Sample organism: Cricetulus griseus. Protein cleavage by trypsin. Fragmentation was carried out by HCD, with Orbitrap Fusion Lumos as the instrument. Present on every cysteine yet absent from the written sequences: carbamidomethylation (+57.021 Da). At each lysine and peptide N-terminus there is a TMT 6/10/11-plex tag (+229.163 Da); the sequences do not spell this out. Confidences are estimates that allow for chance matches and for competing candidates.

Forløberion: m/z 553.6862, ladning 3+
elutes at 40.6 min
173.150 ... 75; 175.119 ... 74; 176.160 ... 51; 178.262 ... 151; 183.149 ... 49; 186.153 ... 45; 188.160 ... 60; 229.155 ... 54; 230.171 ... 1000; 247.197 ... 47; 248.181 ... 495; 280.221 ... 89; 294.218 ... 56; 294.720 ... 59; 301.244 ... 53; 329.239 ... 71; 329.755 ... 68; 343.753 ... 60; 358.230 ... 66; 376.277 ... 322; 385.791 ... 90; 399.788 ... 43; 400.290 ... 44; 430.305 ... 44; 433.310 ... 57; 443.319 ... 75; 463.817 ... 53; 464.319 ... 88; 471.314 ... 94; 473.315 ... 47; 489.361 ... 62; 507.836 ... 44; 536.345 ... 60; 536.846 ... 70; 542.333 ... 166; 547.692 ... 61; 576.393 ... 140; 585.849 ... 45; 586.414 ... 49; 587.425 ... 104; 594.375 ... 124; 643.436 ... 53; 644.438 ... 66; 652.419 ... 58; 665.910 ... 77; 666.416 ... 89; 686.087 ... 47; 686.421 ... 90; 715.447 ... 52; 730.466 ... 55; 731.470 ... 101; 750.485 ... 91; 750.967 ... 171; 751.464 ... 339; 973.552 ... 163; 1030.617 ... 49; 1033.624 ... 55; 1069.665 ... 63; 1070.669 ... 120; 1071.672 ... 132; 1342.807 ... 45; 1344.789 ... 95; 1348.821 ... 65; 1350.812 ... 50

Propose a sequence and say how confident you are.
* VKPNADSLK: almost certain

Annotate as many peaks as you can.
230.17 [intact tag], 301.24 [a1], 329.24 [b1], 343.75 [b2 2+], 376.28 [y1], 489.36 [y2], 542.33 [b6 2+], 576.39 [y3], 585.85 [b7 2+], 665.91 [y8 2+], 666.42 [y8 2+ isotope], 973.55 [y7]